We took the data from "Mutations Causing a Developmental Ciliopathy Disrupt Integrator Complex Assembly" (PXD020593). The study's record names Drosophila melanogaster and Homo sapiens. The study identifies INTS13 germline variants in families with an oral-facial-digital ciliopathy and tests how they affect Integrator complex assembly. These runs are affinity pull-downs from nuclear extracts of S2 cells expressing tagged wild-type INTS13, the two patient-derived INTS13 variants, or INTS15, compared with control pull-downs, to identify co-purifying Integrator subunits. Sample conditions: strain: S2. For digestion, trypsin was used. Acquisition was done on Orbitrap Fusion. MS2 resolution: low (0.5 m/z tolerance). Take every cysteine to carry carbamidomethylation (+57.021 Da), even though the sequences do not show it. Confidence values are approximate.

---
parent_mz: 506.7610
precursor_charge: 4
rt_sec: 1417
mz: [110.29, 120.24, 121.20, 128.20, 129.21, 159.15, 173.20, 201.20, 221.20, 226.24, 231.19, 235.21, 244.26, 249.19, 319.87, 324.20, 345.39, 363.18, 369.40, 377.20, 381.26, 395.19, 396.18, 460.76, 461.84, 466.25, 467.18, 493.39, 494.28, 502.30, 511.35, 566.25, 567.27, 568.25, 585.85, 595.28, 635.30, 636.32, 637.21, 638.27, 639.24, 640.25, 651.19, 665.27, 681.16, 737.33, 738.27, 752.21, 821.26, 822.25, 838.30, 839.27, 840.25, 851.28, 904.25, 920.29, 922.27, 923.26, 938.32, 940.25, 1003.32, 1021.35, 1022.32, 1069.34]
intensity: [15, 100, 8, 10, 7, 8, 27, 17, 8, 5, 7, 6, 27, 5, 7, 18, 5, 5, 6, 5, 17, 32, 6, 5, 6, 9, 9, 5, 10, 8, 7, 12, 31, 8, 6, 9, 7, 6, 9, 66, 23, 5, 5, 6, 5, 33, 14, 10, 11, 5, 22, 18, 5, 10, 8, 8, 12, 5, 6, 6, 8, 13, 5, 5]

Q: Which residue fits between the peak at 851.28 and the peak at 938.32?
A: The spacing of 87.04 matches serine (S), whose residue mass is 87.03.

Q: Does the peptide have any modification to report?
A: No, none.

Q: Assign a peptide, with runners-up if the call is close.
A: VTDIHVDASTFTVAWHPK
Posterior probability: 0.99

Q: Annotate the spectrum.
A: 244.26 = y2, 381.26 = y3, 567.27 = y4, 638.27 = y5, 319.87 = y5^2, 737.33 = y6, 369.40 = y6^2, 838.30 = y7, 493.39 = y8^2, 201.20 = b2, 566.25 = b5, 665.27 = b6, 851.28 = b8, 938.32 = b9, 821.26 = y7-17, 173.20 = a2, 502.30 = p-18^4, 120.24 = imm(F), 159.15 = imm(W), 568.25 = y4 iso1, 639.24 = y5 iso1, 738.27 = y6 iso1, 822.25 = y7-17 iso1